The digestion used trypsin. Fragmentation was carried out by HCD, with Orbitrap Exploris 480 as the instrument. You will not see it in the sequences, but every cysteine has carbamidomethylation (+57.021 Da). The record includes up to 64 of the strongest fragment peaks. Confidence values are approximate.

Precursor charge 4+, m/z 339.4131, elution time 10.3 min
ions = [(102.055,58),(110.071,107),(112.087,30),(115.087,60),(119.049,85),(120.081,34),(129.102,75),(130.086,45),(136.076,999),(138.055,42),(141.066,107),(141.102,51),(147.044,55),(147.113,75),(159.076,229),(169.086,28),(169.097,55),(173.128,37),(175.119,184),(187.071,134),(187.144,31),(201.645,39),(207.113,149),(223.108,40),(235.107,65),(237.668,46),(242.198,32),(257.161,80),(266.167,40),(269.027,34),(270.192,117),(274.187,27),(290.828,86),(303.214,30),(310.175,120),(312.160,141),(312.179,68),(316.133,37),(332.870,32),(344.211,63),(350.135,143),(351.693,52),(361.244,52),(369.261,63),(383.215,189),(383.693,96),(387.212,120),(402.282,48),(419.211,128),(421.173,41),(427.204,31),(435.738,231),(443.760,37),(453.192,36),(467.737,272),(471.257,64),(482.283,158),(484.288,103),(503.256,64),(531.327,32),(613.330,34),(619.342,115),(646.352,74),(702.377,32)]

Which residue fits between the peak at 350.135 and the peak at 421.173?
The residue matching the gap of 71.038 is alanine (A), residue mass 71.037.

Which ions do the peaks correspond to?
110.071 (immonium H); 112.087 (immonium R-NH3); 136.076 (immonium Y); 141.102 (AP-CO internal); 159.076 (AD-CO internal); 169.097 (AP internal); 175.119 (y1); 187.071 (AD internal); 207.113 (a2); 235.107 (b2); 310.175 (y5 2+); 312.160 (y8 3+); 312.179 (y2); 316.133 (PAM(ox) internal); 350.135 (b3); 351.693 (y6-CH4SO 2+); 383.215 (y3); 383.693 (y6 2+); 387.212 (y7-CH4SO 2+); 419.211 (y7 2+); 421.173 (b4); 435.738 (y8-CH4SO 2+); 453.192 (PAM(ox)H internal); 467.737 (y8 2+); 471.257 (y9-CH4SO 2+); 482.283 (y4); 503.256 (y9 2+); 619.342 (y5); 702.377 (y6-CH4SO)

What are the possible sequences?
YADAPAM(ox)HVAHR (very high)
Looks chimeric with: RIVDEVRK, charge 3, m/z 338.87; its peaks: 147.113 (y1); 270.192 (b2); 303.214 (y2); 369.261 (b3); 402.282 (y3); 484.288 (b4); 531.327 (y4); 613.330 (b5); 646.352 (y5)